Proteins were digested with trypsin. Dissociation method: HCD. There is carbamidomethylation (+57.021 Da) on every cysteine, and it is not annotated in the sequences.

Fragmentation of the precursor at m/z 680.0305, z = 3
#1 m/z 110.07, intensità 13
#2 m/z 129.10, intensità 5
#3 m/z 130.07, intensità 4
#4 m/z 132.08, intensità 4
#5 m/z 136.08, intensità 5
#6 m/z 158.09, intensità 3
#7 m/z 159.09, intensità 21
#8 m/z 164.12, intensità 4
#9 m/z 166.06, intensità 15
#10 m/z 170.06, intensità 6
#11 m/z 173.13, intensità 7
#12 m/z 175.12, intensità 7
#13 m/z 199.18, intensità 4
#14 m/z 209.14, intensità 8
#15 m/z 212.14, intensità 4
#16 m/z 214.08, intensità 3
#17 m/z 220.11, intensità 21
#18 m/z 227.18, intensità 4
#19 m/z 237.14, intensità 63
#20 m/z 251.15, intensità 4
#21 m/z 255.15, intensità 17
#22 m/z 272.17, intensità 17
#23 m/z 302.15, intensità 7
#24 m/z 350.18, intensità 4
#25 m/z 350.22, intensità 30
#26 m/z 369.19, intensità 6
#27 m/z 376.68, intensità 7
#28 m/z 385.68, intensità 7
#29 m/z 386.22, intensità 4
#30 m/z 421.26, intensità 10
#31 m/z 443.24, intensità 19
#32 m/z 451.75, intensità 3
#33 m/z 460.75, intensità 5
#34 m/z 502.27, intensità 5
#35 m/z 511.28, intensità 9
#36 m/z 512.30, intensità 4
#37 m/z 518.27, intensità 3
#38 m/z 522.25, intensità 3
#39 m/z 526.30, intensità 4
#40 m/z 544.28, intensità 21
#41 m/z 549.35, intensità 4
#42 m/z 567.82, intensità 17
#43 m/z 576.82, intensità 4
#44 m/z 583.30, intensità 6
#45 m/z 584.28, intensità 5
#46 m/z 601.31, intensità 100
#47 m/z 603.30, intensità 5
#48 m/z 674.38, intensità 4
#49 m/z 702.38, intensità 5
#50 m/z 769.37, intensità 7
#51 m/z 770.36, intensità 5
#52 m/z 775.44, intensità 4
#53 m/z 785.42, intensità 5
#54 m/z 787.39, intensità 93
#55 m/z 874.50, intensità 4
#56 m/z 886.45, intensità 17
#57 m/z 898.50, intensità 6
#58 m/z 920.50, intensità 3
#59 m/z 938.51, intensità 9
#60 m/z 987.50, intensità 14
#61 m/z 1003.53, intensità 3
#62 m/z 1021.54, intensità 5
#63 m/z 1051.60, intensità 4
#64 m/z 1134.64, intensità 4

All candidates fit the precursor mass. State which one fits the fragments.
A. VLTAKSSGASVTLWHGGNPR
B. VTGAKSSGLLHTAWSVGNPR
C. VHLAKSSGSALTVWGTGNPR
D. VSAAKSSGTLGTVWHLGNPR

Answer: C
Ion matches (b and y): 4 for A, 8 for B, 16 for C and 4 for D.

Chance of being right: 0.99
Explained peaks:
110.07 Imm-H
158.09 y1-NH3
159.09 Imm-W
175.12 y1
209.14 a2
237.14 b2
251.15 int HL
255.15 y2-NH3
272.17 y2
350.22 b3
369.19 y3-NH3
385.68 y7-NH3(2+)
421.26 b4
443.24 y4
460.75 b10-H2O(2+)
526.30 b11(2+)
544.28 y5
549.35 b5
567.82 b12-H2O(2+)
576.82 b12(2+)
583.30 y6-H2O
584.28 y6-NH3
601.31 y6
769.37 y7-H2O
770.36 y7-NH3
787.39 y7
886.45 y8
920.50 b10-H2O
938.51 b10
987.50 y9
1051.60 b11
1134.64 b12-H2O